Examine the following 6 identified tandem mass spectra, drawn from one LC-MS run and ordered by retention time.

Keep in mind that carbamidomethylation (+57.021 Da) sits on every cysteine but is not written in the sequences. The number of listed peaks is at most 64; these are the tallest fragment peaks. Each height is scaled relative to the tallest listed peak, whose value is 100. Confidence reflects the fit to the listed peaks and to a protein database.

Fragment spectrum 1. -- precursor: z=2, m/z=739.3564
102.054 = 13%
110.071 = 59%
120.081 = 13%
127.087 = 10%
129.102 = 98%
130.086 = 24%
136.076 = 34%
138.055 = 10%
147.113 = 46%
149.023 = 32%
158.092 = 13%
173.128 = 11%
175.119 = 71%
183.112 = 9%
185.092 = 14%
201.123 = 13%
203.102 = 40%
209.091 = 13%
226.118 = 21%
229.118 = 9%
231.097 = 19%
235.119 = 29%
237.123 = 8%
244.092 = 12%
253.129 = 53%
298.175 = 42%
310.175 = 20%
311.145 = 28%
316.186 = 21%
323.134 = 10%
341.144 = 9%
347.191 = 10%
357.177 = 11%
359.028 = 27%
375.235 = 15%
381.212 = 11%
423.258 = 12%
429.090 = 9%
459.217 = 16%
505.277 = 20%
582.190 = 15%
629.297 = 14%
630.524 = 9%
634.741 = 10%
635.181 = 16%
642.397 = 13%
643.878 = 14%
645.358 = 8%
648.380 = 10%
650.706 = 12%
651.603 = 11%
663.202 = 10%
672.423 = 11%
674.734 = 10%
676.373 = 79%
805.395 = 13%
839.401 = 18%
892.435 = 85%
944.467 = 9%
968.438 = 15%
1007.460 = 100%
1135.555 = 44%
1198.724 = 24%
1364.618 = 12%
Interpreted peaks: 175.119 -> y1 +R, 375.235 -> y3 +SI, 805.395 -> y7, 892.435 -> y8 +S, 1007.460 -> y9 +D, 1135.555 -> y10 +K, 1364.618 -> y12 +N[Deamidated]N, 229.118 -> b2 +LN[Deamidated], 158.092 -> y1-17, 201.123 -> a2, 102.054 -> immonium E
Best hit: LN[Deamidated]NKDSETAESIR (confidence 95%)
Formula: C59H100N18O26 | Cleavages seen: 8 of 12 | Species: Schistosoma mansoni | Precursor neutral mass: 1476.698 Da | Residues the ladder does not order: E7-E10, S11-I12

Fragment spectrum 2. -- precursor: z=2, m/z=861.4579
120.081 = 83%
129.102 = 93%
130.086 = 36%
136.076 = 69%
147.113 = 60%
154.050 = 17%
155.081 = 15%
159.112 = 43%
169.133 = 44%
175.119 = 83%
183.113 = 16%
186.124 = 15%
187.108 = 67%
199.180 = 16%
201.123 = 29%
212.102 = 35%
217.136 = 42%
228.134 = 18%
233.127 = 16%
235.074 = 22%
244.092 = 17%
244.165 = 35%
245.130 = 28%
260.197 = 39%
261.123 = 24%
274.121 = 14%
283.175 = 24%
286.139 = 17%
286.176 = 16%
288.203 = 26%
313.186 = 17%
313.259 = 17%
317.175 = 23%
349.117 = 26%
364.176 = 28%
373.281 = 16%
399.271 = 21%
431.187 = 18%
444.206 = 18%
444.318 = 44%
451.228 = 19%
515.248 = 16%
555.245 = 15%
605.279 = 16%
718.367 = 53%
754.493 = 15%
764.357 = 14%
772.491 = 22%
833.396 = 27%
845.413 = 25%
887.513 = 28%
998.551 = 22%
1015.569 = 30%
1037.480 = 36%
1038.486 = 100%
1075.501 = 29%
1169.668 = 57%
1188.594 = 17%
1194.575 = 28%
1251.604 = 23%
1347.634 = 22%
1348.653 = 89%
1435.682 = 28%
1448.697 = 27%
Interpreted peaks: 147.113 -> y1 +K, 260.197 -> y2 +L, 373.281 -> y3 +I, 444.318 -> y4 +A, 772.491 -> y7 +SQI, 887.513 -> y8 +D, 1015.569 -> y9 +Q, 245.130 -> b2 +IM, 129.102 -> y1-18, 130.086 -> y1-17, 998.551 -> y9-17, 217.136 -> a2
Best hit: IMSM[Oxidation]NLQDSQIAILK at M+1 (confidence 90%)
Formula: C73H129N19O24S2 | Cleavages seen: 8 of 14 | Species: Schistosoma mansoni | Precursor neutral mass: 1720.901 Da (M+1 peak) | Residues the ladder does not order: I1-M2, S3-L6, S9-I11

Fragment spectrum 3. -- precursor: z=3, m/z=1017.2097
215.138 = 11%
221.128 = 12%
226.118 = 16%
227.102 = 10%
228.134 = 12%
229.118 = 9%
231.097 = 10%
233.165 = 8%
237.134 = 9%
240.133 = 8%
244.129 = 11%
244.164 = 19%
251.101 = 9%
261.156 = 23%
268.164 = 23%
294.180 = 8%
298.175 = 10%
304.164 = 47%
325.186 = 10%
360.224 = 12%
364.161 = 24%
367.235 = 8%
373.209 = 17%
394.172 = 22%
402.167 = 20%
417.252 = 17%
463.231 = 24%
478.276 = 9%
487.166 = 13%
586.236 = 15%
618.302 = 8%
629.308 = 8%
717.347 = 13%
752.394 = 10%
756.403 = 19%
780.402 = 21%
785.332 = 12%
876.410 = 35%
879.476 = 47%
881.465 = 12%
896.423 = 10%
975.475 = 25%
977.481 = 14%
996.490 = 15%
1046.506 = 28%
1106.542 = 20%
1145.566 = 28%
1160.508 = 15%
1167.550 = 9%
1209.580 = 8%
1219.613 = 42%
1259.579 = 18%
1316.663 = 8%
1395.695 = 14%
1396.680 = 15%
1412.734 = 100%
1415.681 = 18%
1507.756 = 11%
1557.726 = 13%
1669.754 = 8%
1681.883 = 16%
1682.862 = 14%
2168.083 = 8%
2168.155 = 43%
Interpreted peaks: 360.224 -> y3 +NVK, 876.410 -> y8, 975.475 -> y9 +V, 1046.506 -> y10 +A, 1145.566 -> y11 +V, 1412.734 -> y14 +PGI, 2168.155 -> y21, 304.164 -> b3 +FGV, 417.252 -> b4 +L, 780.402 -> b7 +PEH, 879.476 -> b8 +V, 1395.695 -> y14-17, 268.164 -> int. PGI, 298.175 -> int. VPT, 364.161 -> int. PEH, 367.235 -> int. GVLP, 463.231 -> int. PEHV
Best hit: FGVLPEHVPTVGCLKPGIVAVTENDGNVK at M+3 (confidence 85%) / anything else (confidence 15%)
Formula: C136H220N36O41S | Cleavages seen: 10 of 28 | Species: Schistosoma mansoni | Precursor neutral mass: 3048.607 Da (M+3 peak) | Residues the ladder does not order: F1-V3, P5-H7, P9-K15, P16-I18, T22-G26, N27-K29

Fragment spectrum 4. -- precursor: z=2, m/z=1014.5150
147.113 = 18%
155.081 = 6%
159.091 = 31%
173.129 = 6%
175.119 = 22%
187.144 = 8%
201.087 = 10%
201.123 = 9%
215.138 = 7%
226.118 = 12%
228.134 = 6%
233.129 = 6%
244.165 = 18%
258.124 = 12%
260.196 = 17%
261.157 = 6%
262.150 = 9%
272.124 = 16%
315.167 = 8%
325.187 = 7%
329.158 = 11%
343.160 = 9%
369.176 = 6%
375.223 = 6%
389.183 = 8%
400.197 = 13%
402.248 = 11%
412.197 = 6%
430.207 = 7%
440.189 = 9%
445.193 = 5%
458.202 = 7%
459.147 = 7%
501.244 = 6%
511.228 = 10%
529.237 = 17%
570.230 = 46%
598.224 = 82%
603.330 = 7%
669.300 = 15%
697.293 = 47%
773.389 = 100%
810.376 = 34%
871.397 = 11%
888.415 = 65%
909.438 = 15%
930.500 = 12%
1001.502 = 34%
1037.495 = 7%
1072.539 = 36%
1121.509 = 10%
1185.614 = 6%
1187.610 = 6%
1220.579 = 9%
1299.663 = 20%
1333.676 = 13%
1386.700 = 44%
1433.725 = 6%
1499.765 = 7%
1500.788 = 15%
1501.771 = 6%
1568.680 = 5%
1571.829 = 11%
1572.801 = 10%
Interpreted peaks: 175.119 -> y1 +R, 402.248 -> y3 +QV, 773.389 -> y7, 888.415 -> y8 +N[Deamidated], 1001.502 -> y9 +I, 1072.539 -> y10 +A, 1185.614 -> y11 +L, 1299.663 -> y12 +N, 1386.700 -> y13 +S, 1499.765 -> y14 +I, 201.087 -> b2 +EA, 272.124 -> b3 +A, 458.202 -> b4 +W, 529.237 -> b5 +A, 871.397 -> y8-17, 440.189 -> b4-18, 511.228 -> b5-18, 430.207 -> a4, 501.244 -> a5, 173.129 -> int. IS-28, 201.123 -> int. IS, 228.134 -> int. NL, 258.124 -> int. AW, 315.167 -> int. ISN, 329.158 -> int. AAW, 400.197 -> int. AAWA, 159.091 -> immonium W
Best hit: EAAWAISNLAIN[Deamidated]GNAEQVR (confidence 99%)
Formula: C87H138N26O30 | Cleavages seen: 13 of 18 | Species: Schistosoma mansoni | Precursor neutral mass: 2027.015 Da | Residues the ladder does not order: E1-A2, G13-E16, Q17-V18

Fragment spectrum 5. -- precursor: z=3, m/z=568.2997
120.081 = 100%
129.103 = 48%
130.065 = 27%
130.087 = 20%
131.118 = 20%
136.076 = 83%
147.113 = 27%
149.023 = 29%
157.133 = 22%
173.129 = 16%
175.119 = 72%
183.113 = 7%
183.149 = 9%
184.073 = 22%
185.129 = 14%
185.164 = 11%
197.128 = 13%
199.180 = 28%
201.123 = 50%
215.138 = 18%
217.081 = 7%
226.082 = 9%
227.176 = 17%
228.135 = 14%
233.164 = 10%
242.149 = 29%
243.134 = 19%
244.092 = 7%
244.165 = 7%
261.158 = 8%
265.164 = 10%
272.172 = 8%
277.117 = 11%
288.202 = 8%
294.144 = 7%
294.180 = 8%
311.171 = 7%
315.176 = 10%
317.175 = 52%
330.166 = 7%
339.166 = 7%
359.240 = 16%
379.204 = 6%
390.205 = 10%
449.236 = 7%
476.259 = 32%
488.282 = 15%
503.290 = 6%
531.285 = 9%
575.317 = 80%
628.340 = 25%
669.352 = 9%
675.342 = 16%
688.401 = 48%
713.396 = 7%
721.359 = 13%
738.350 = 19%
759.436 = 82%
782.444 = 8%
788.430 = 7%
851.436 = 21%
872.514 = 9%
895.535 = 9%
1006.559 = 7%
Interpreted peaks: 175.119 -> y1 +R, 359.240 -> y3 +IA, 488.282 -> y4 +E, 575.317 -> y5 +S, 688.401 -> y6 +L, 759.436 -> y7 +A, 872.514 -> y8 +I, 244.092 -> b2 +EN, 226.082 -> b2-18, 339.166 -> b3-18, 330.166 -> int. LSE
Best hit: ENLEGTWIALSEIAR at M+1 (confidence 99%)
Formula: C75H120N20O25 | Cleavages seen: 8 of 14 | Precursor neutral mass: 1701.877 Da (M+1 peak) | Residues the ladder does not order: E1-N2, L3-W7, I13-A14

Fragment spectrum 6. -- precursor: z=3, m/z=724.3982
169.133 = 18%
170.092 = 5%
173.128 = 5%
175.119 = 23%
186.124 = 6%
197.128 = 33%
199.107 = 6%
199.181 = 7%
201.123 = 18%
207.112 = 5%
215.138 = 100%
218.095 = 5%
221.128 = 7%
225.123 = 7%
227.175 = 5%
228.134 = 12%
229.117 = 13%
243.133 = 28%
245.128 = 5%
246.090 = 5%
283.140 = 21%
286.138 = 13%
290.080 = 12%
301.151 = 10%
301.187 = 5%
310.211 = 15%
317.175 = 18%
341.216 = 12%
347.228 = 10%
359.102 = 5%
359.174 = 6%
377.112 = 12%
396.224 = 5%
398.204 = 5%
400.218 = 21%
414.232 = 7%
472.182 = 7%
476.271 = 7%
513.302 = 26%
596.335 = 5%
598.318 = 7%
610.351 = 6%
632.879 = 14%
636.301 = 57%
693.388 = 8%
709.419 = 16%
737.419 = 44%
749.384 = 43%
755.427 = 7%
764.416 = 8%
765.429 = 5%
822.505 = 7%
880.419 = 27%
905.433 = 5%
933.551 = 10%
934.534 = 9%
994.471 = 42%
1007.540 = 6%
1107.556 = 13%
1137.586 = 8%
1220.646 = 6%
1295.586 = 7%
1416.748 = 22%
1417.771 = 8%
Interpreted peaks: 347.228 -> y3 +SLK, 476.271 -> y4 +E, 636.301 -> y5 +C, 749.384 -> y6 +I, 880.419 -> y7 +M, 994.471 -> y8 +N, 1107.556 -> y9 +L, 1220.646 -> y10 +L, 1416.748 -> y12 +PV, 243.133 -> b2 +EI, 755.427 -> b7, 225.123 -> b2-18, 737.419 -> b7-18, 215.138 -> a2, 169.133 -> int. VP-28, 173.128 -> int. SL-28, 186.124 -> int. GK, 197.128 -> int. VP, 199.181 -> int. IL-28, 201.123 -> int. SL, 218.095 -> int. NM-28, 227.175 -> int. IL, 228.134 -> int. LN, 229.117 -> int. LN[Deamidated], 246.090 -> int. NM, 286.138 -> int. LN[Deamidated]G, 290.080 -> int. CE, 301.151 -> int. N[Deamidated]GK, 310.211 -> int. PVL, 341.216 -> int. LLN, 359.102 -> int. CES-18, 359.174 -> int. LNM, 377.112 -> int. CES, 400.218 -> int. N[Deamidated]GKV, 414.232 -> int. LN[Deamidated]GK
Best hit: EILN[Deamidated]GKVPVLLNMICESLK (confidence 90%)
Formula: C96H167N23O29S2 | Cleavages seen: 10 of 18 | Species: Schistosoma mansoni | Precursor neutral mass: 2170.173 Da | Residues the ladder does not order: E1-I2, L3-V7, P8-V9, S17-K19

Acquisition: In terms of species, the sample is from Schistosoma mansoni. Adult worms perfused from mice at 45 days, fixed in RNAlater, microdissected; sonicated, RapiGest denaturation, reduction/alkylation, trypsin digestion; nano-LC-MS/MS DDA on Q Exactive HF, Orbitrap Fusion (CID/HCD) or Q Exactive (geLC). Cleaved with trypsin.